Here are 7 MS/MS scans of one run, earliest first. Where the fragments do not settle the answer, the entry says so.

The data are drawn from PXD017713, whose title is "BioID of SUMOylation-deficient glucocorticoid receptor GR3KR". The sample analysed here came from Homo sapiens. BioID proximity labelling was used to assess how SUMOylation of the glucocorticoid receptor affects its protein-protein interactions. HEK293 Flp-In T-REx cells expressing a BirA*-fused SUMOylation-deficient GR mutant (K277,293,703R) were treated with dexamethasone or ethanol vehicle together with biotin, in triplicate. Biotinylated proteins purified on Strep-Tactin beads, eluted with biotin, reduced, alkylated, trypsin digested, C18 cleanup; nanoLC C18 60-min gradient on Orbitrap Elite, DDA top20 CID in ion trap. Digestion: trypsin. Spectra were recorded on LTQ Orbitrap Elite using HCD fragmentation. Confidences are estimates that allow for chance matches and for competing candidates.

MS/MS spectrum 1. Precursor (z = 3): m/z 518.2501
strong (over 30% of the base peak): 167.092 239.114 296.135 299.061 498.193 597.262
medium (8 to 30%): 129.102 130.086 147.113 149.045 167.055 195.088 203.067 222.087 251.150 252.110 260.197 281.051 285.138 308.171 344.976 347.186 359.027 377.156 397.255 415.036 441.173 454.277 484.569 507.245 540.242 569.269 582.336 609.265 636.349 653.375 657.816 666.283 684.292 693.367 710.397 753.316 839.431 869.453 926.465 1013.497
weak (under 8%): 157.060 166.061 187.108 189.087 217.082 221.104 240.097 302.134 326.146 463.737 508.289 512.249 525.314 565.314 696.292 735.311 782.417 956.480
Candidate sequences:
* THSDVSSEQQH[Carbamidomethyl]LK - likely, 70%
* THSDVSSE[Carbamidomethyl]QQHLK - long shot, 5%
Positional isomers that this scan does not fully resolve.
Fragment annotation for the leading candidate: y1-H2O at 129.102; y1-NH3 at 130.086; y1 at 147.113; b2-H2O at 221.104; b2 at 239.114; y2 at 260.197; internal SDV at 302.134; b3 at 326.146; y5-NH3^2 at 347.186; b4 at 441.173; y3 at 454.277; y7^2 at 463.737; y12^3 at 484.569; p-H2O^3 at 512.249; b5 at 540.242; y4-NH3 at 565.314; y4 at 582.336; b6-H2O at 609.265; y11^2 at 657.816; y5-NH3 at 693.367; b7-H2O at 696.292; y5 at 710.397; y6 at 839.431; y7 at 926.465; y8 at 1013.497

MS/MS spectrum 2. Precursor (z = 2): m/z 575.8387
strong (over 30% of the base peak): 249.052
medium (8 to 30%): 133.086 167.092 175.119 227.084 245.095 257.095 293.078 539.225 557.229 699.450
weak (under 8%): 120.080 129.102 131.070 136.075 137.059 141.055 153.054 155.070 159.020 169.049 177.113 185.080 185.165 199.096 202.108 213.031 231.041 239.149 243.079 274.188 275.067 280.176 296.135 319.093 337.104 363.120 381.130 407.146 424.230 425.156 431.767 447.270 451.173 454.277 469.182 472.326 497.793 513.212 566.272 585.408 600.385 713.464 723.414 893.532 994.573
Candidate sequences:
* GVTH[Carbamidomethyl]NIALLR - toss-up, 40%
Fragment annotation: a2 at 129.102; y1 at 175.119; y7^2 at 447.270; y4 at 472.326; y8^2 at 497.793; b5 at 566.272; y5 at 585.408; y6 at 699.450; y7 at 893.532; y8 at 994.573

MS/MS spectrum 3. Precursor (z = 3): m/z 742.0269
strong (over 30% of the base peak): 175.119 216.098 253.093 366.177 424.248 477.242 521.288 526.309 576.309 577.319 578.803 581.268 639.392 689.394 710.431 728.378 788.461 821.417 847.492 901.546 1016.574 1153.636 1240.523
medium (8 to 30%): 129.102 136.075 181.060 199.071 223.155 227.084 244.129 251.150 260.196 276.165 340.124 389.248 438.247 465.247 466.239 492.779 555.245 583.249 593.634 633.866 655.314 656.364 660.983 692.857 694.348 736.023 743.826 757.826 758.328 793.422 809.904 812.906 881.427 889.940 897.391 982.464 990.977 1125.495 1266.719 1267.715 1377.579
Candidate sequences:
* SGVSDHWALDDH[Carbamidomethyl]HALHLTR - long shot, 35%
* SGVSDHWALDD[Carbamidomethyl]HHALHLTR - long shot, 25%
* SGVSDHWALD[Carbamidomethyl]DHHALHLTR - long shot, 10%
Positional isomers that this scan does not fully resolve.
Fragment annotation for the leading candidate: y1 at 175.119; b3 at 244.129; y2 at 276.165; internal SDH at 340.124; y3 at 389.248; y7^2 at 424.248; y8^2 at 521.288; y4 at 526.309; y9^2 at 578.803; b6 at 583.249; y5 at 639.392; y16^3 at 660.983; y11^2 at 692.857; y6 at 710.431; y12^2 at 728.378; p-H2O^3 at 736.023; b13^2 at 757.826; b13^2 isotope at 758.328; y13-NH3^2 at 812.906; y13^2 at 821.417; y7 at 847.492; y14-NH3^2 at 881.427; y14^2 at 889.940; y16-NH3^2 at 982.464; y16^2 at 990.977; b12 at 1377.579

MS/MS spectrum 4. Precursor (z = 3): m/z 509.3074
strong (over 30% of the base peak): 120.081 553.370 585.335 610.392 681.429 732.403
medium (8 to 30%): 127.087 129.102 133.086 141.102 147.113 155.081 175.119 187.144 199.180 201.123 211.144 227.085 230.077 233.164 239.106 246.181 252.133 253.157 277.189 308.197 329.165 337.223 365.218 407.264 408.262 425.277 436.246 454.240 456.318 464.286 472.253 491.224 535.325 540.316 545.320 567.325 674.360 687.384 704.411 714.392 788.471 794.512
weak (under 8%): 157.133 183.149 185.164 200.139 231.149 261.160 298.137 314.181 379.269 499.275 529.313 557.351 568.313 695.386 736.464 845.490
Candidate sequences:
* [Carbamidomethyl]-KQGTIFLAGPPLVK - likely, 65%
Fragment annotation: imm F at 120.081; internal GP-CO at 127.087; y1-H2O at 129.102; y1 at 147.113; internal GP at 155.081; internal PL-CO at 183.149; internal PL at 211.144; internal IF-CO at 233.164; y2 at 246.181; internal GPP at 252.133; internal IF at 261.160; y5^2 at 277.189; internal PPL at 308.197; b2 at 314.181; internal GPPL at 365.218; internal PPLV at 407.264; b4-H2O at 454.240; y4 at 456.318; b4 at 472.253; y5 at 553.370; b5-H2O at 567.325; b5-NH3 at 568.313; b5 at 585.335; y6 at 610.392; y7 at 681.429; a6 at 704.411; b6-H2O at 714.392; b6 at 732.403; y8 at 794.512; b7 at 845.490

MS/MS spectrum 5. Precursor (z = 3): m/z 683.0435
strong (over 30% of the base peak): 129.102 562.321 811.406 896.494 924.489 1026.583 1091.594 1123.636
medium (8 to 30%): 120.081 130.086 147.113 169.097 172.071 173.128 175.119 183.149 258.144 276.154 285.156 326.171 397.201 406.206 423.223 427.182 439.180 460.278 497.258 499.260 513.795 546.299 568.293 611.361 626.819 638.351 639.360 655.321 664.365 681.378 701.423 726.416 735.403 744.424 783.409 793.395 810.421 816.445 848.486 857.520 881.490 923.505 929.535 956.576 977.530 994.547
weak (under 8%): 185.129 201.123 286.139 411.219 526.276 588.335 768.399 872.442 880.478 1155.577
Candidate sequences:
* [Carbamidomethyl]-VEGRPGASLPPLDLQALEK - likely, 70%
Fragment annotation: a1 at 129.102; y1-NH3 at 130.086; y1 at 147.113; internal SL-CO at 173.128; internal AL at 185.129; internal SL at 201.123; a2 at 258.144; y2 at 276.154; b2 at 286.139; internal PLD at 326.171; b8-H2O^2 at 397.201; b8^2 at 406.206; internal PPLD at 423.223; y4 at 460.278; b4 at 499.260; y9^2 at 513.795; y10^2 at 562.321; y5 at 588.335; internal PLDLQA at 638.351; internal PPLDLQ at 664.365; y6 at 701.423; a8 at 783.409; b8-H2O at 793.395; b8 at 811.406; y7 at 816.445; y17^2 at 881.490; a9 at 896.494; b9 at 924.489; y8 at 929.535; y9 at 1026.583; y10 at 1123.636

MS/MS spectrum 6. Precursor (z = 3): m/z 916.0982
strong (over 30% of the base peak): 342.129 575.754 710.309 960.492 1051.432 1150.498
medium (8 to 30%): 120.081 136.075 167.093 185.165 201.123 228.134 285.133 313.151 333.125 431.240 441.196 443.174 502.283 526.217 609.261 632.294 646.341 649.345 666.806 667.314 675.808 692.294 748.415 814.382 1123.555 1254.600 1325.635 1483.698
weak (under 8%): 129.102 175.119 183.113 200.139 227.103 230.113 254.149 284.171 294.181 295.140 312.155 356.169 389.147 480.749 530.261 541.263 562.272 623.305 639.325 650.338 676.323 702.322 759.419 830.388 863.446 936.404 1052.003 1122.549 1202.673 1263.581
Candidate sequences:
* H[Carbamidomethyl]GEEVTPEDVLSAAMYPDVFAHFK - toss-up, 45%
* [Carbamidomethyl]-HGEEVTPEDVLSAAMYPDVFAHFK - long shot, 15%
Positional isomers that this scan does not fully resolve.
Fragment annotation for the leading candidate: imm F at 120.081; y1-H2O at 129.102; imm Y at 136.075; a1 at 167.093; internal VT-H2O at 183.113; internal VT at 201.123; internal PE at 227.103; internal SAA at 230.113; internal HF at 285.133; y2 at 294.181; internal PDV at 312.155; internal PED at 342.129; internal FAH at 356.169; y3 at 431.240; internal PEDV at 441.196; internal TPED at 443.174; y8^2 at 480.749; y4 at 502.283; b9^2 at 526.217; internal PDVFA at 530.261; b10^2 at 575.754; b5 at 609.261; b11^2 at 632.294; y5 at 649.345; b12-H2O^2 at 666.806; internal PDVFAH at 667.314; b12^2 at 675.808; b6-H2O at 692.294; b13-H2O^2 at 702.322; b6 at 710.309; y6 at 748.415; y7 at 863.446; b8 at 936.404; y8 at 960.492; b9 at 1051.432; y9 at 1123.555; b10 at 1150.498; y10 at 1254.600; b11 at 1263.581; y11 at 1325.635; y13 at 1483.698

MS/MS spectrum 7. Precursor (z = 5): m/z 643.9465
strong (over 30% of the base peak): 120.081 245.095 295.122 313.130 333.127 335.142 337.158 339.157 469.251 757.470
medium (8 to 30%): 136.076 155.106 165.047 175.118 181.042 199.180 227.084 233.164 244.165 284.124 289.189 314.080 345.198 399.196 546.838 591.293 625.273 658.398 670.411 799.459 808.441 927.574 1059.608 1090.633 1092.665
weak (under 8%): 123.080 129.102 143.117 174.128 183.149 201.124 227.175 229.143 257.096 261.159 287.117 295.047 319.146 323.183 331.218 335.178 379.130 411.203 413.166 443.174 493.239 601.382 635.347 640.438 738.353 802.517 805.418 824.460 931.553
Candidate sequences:
* KLDVTIEPSEEPLFPADELYGIVGANLKR at M+2 - very likely, 90%
PTMs: none
Fragment annotation: imm F at 120.081; imm Y at 136.076; y1 at 175.118; internal PAD at 284.124; internal PADE at 413.166; internal EPSE at 443.174; y5 at 601.382; y6 at 658.398; b6 at 670.411; y7 at 757.470; b7 at 799.459; y15^2 at 808.441; y9 at 927.574; y10 at 1090.633